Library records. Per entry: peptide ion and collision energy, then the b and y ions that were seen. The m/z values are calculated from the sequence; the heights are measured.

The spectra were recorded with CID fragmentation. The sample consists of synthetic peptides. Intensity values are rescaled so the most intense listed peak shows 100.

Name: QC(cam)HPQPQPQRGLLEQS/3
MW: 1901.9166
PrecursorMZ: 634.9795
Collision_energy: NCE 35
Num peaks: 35
234.108 9 y2
262.108 1 b4++
289.096 1 b2
326.137 3 b5++
363.151 10 y3
374.663 4 b6++
426.155 10 b3
438.693 57 b7++
465.754 1 y8++
476.235 6 y4
487.219 3 b8++
514.280 25 y9++
523.208 2 b4
551.248 3 b9++
589.319 3 y5
626.836 54 y11++
646.341 2 y6
651.267 23 b5
657.810 1 b11++
690.865 1 y12++
714.352 32 b12++
739.392 21 y13++
748.320 1 b6
770.894 71 b13++
802.442 2 y7
807.921 3 y14++
835.415 100 b14++
876.378 10 b7
930.500 1 y8
973.431 1 b8
1027.553 35 y9
1101.489 1 b9
1252.664 2 y11
1380.723 1 y12
1477.776 1 y13

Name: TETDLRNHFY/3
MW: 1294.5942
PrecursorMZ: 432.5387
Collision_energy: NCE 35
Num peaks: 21
182.081 2 y1
231.098 20 b2
329.150 5 y2
332.145 1 b3
358.682 1 b6++
415.704 1 b7++
425.222 56 y6++
447.172 13 b4
466.208 1 y3
482.735 2 y7++
484.233 5 b8++
533.259 100 y8++
557.767 7 b9++
560.256 1 b5
580.251 2 y4
597.781 8 y9++
716.357 1 b6
736.353 1 y5
830.400 1 b7
849.437 1 y6
967.459 1 b8

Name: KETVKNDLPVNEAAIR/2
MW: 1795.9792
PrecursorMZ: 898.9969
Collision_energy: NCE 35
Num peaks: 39
258.145 2 b2
288.203 1 y2
359.193 3 b3
359.240 3 y3
430.277 8 y4
435.246 1 y8++
458.261 7 b4
549.301 1 y10++
559.320 2 y5
586.356 14 b5
606.323 1 y11++
670.370 8 y12++
673.363 7 y6
684.362 1 b12++
700.399 3 b6
719.880 5 b13++
719.904 5 y13++
755.399 1 b14++
770.428 19 y14++
772.431 4 y7
811.941 1 b15++
815.426 31 b7
834.949 20 y15++
869.484 100 y8
928.510 24 b8
982.568 63 y9
1025.563 1 b9
1097.595 28 y10
1124.631 3 b10
1211.638 61 y11
1238.674 2 b11
1339.733 25 y12
1367.717 5 b12
1438.754 7 b13
1438.801 7 y13
1509.791 1 b14
1539.849 3 y14
1622.875 6 b15
1668.891 1 y15

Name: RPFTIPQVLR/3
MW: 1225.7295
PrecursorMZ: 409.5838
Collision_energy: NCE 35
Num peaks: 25
175.119 1 y1
194.139 1 y3++
201.118 1 b3++
251.642 1 b4++
254.161 1 b2
288.203 2 y2
306.695 100 y5++
308.184 6 b5++
356.711 3 b6++
363.237 1 y6++
387.271 3 y3
401.230 1 b3
420.740 3 b7++
470.274 2 b8++
487.295 1 y8++
502.277 9 b4
515.330 2 y4
526.816 1 b9++
535.821 1 y9++
612.383 24 y5
615.361 40 b5
725.467 1 y6
826.515 1 y7
840.473 1 b7
939.541 1 b8

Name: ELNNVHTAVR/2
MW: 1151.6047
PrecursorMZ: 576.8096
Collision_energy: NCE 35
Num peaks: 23
175.119 11 y1
243.134 4 b2
274.187 8 y2
292.169 4 y5++
345.224 21 y3
354.177 1 b6++
357.177 3 b3
398.725 7 y7++
440.220 1 b8++
446.272 61 y4
455.746 81 y8++
471.220 6 b4
512.288 33 y9++
570.288 10 b5
583.331 100 y5
682.399 30 y6
707.347 23 b6
796.442 24 y7
808.395 10 b7
879.432 5 b8
910.485 24 y8
978.500 19 b9
1023.569 1 y9

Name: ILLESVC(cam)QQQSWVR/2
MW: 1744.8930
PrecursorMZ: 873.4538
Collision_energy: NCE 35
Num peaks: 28
274.187 9 y2
340.259 3 b3
460.267 25 y3
469.302 10 b4
546.256 2 y8++
547.299 65 y4
556.334 3 b5
595.790 1 y9++
639.306 4 y10++
655.403 13 b6
675.357 37 y5
703.828 12 y11++
760.370 54 y12++
803.416 35 y6
815.433 6 b7
816.912 6 y13++
931.474 34 y7
943.492 11 b8
1071.550 17 b9
1091.505 100 y8
1190.573 22 y9
1199.609 33 b10
1277.606 48 y10
1286.641 14 b11
1406.648 12 y11
1472.720 10 b12
1519.732 3 y12
1571.789 16 b13

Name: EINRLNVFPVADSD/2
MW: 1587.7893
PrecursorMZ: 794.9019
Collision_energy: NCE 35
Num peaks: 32
221.077 1 y2
243.134 1 b2
336.104 2 y3
407.141 4 y4
420.240 1 b7++
493.775 1 b8++
506.209 1 y5
513.278 2 b4
542.301 1 b9++
591.835 3 b10++
603.262 100 y6
626.362 9 b5
627.354 9 b11++
673.839 1 y12++
684.867 9 b12++
728.383 22 b13++
730.381 1 y13++
740.405 7 b6
750.330 87 y7
839.473 96 b7
849.399 5 y8
963.442 7 y9
986.542 97 b8
1076.526 1 y10
1083.595 1 b9
1182.663 15 b10
1232.627 1 y11
1253.700 8 b11
1346.670 1 y12
1368.727 1 b12
1455.759 1 b13
1459.754 1 y13

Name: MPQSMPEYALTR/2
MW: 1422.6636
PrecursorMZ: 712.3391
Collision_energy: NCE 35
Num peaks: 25
229.101 1 b2
276.167 1 y2
357.159 4 b3
389.251 2 y3
425.227 4 y7++
444.191 5 b4
460.288 3 y4
490.747 1 y8++
534.263 1 y9++
575.232 17 b5
598.292 4 y10++
623.351 5 y5
646.819 40 y11++
672.284 5 b6
752.394 1 y6
801.327 1 b7
849.446 100 y7
964.390 1 b8
980.487 12 y8
1035.427 1 b9
1067.519 20 y9
1148.511 1 b10
1195.578 6 y10
1249.559 1 b11
1292.630 2 y11

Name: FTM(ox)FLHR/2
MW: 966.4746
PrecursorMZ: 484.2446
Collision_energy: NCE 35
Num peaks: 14
175.119 37 y1
249.123 36 b2
312.178 72 y2
360.187 87 y5++
396.159 21 b3
397.189 6 b6++
410.710 99 y6++
425.262 42 y3
543.227 14 b4
572.330 97 y4
656.311 30 b5
719.366 100 y5
793.370 52 b6
820.413 14 y6

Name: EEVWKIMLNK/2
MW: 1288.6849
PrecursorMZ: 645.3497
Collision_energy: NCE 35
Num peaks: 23
259.092 26 b2
261.156 22 y2
358.161 19 b3
373.733 2 y6++
374.240 23 y3
393.213 1 b6++
458.733 3 b7++
466.773 22 y7++
505.280 71 y4
516.307 95 y8++
544.240 13 b4
572.297 12 b9++
580.828 43 y9++
618.364 85 y5
672.335 13 b5
746.459 80 y6
785.419 22 b6
916.460 22 b7
932.539 100 y7
1029.544 18 b8
1031.607 32 y8
1143.587 14 b9
1160.650 1 y9

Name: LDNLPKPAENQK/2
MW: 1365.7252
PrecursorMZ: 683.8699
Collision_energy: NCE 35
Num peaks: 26
229.118 3 b2
275.171 1 y2
341.200 7 b6++
343.161 24 b3
389.214 5 y3
407.725 1 y7++
425.245 2 b8++
456.245 17 b4
456.251 17 y8++
512.793 8 y9++
518.257 4 y4
546.788 1 b10++
553.298 5 b5
569.814 58 y10++
589.294 2 y5
610.817 2 b11++
627.328 7 y11++
686.347 4 y6
814.442 4 y7
849.483 3 b8
911.495 100 y8
978.525 7 b9
1024.579 4 y9
1092.568 6 b10
1138.621 3 y10
1220.627 5 b11

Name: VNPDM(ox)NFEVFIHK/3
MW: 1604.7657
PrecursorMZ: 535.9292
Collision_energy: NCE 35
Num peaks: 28
147.113 1 y1
199.132 1 y3++
214.119 35 b2
272.666 1 y4++
284.172 1 y2
311.171 1 b3
322.200 1 y5++
386.721 1 y6++
397.256 1 y3
426.198 1 b4
460.255 1 y7++
517.277 100 y8++
544.324 3 y4
573.234 1 b5
590.795 2 y9++
643.393 7 y5
648.308 2 y10++
730.337 2 b12++
753.856 13 y12++
772.435 2 y6
834.345 1 b7
919.504 1 y7
963.388 1 b8
1033.547 1 y8
1062.456 1 b9
1180.582 1 y9
1209.525 1 b10
1322.609 1 b11